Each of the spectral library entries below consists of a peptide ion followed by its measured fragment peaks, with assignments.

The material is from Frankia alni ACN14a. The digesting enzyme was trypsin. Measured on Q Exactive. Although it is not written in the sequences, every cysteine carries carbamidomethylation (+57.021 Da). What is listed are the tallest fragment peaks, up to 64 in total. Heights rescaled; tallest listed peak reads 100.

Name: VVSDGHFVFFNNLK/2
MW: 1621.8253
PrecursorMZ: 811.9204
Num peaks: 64
120.081 23 Imm-F
129.102 27 y(1)-H2O
130.087 22 y(1)-NH3
147.113 35 y(1)
171.149 100 a(2)
175.119 9
195.088 16 int. GH
199.144 35 b(2)
200.140 7
229.094 10 int. NN
251.151 15
260.197 25 y(2)
262.120 8 int. FN
285.133 7 int. HF
322.187 14
342.150 9
357.214 10 y(3)-NH3
369.152 12
374.242 15 y(3)
376.160 8 int. FNN
397.148 15 int. SDGH
471.257 10 y(4)-NH3
488.282 21 y(4)
496.212 10
516.218 7
544.215 18
567.289 31 a(6)
583.313 12 y(9)++
585.337 9
586.343 10
594.303 7
595.284 30 b(6)
601.348 8
611.823 11 y(10)++
635.352 27 y(5)
636.329 8
643.281 28
669.337 9 y(11)++
712.852 35 y(12)++
742.352 42 b(7)
762.380 15 y(13)++
765.402 8
782.419 54 y(6)
790.352 12
803.404 8 prec-NH3++
841.421 34 b(8)
864.453 6 y(7)-NH3
881.490 47 y(7)
889.420 8
937.427 9
988.486 23 b(9)
1011.523 7 y(8)-NH3
1028.556 53 y(8)
1051.462 9
1079.573 8
1135.559 15 b(10)
1165.559 11
1222.630 14 y(10)
1249.605 15 b(11)
1278.602 7
1300.646 13
1363.637 12 b(12)
1407.671 8 y(12)-NH3
1424.697 26 y(12)
Assignment confidence: very strong